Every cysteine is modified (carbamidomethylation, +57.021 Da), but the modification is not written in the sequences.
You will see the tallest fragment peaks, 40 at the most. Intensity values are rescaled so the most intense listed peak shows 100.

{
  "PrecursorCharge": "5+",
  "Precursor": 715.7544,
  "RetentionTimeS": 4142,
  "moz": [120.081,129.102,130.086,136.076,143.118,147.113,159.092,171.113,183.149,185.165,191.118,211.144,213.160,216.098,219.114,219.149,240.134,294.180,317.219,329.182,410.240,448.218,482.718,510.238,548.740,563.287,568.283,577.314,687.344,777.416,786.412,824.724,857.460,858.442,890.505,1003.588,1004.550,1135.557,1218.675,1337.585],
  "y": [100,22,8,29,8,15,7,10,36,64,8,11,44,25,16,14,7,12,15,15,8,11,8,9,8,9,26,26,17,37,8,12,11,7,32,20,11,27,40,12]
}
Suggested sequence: no peptide assigned
Precursor neutral mass: 3573.736 Da

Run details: Cleaved with trypsin. The instrument in this experiment was Q Exactive Plus; ions were fragmented by HCD.